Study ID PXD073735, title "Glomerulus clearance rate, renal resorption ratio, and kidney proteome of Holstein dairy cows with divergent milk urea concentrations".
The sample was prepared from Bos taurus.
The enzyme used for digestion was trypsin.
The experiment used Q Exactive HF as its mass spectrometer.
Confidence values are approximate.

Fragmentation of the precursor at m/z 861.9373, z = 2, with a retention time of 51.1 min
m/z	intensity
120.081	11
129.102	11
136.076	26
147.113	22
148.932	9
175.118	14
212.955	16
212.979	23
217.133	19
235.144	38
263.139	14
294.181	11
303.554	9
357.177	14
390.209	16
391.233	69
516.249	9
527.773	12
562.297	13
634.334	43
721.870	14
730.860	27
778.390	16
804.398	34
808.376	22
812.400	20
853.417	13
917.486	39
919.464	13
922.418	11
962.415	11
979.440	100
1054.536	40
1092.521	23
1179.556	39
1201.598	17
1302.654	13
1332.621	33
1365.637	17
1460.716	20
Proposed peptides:
1) VYGTTFHINQGNPFK	99%
PTMs: none
Molecular formula: C80H115N21O22
Monoisotopic mass: 1721.8526 Da
Intensity explained: 55%
Cleavages seen: 11 of 14
Precursor neutral mass: 1721.860 Da
Ions assigned: 147.11 -> y1; 294.18 -> y2; 391.23 -> y3; 562.30 -> y5; 804.40 -> y7; 917.49 -> y8; 1054.54 -> y9; 527.77 -> y9^2; 1201.60 -> y10; 1302.65 -> y11; 1460.72 -> y13; 730.86 -> y13^2; 812.40 -> y14^2; 263.14 -> b2; 919.46 -> b8; 1332.62 -> b12; 129.10 -> y1-18; 721.87 -> y13-18^2; 235.14 -> a2; 853.42 -> parent-17^2; 120.08 -> imm(F); 136.08 -> imm(Y)
Probable second peptide in the scan: AGIDGESIGNC(pam)PFSQR [z=2] - 175.12 -> y1; 357.18 -> b4; 390.21 -> y3; 808.38 -> y6; 922.42 -> y7; 979.44 -> y8; 1092.52 -> y9; 1179.56 -> y10